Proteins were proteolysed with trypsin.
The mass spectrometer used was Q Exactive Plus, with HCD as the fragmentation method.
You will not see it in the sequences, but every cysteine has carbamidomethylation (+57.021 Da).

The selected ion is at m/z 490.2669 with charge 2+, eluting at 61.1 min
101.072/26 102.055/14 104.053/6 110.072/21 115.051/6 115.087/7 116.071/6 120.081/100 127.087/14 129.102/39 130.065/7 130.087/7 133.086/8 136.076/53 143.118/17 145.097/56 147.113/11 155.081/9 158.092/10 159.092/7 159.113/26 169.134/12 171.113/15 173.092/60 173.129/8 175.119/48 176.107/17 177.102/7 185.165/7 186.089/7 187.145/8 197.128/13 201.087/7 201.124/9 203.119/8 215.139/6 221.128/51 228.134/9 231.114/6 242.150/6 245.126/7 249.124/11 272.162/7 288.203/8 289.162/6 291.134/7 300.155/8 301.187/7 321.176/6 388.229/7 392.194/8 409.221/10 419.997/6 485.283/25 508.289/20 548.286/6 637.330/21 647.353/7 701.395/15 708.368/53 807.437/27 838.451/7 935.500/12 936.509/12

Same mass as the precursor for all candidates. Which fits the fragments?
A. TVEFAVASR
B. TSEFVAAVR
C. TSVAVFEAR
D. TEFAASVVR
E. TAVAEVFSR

Answer: E
Totals of matched b and y ions: 3 for A, 1 for B, 1 for C, 1 for D and 8 for E.

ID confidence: highly likely, 90%
Ions assigned:
120.081,imm(F)
173.092,b_2
145.097,a_2
708.368,y_6
175.119,y_1
807.437,y_7
637.330,y_5
508.289,y_4
143.118,int AV-28
171.113,int AV
102.055,imm(E)
409.221,y_3
158.092,y_1-17
155.081,b_2-18
392.194,y_3-17
300.155,int VAE
272.162,b_3
245.126,y_2-17
201.087,int AE
242.150,int AVA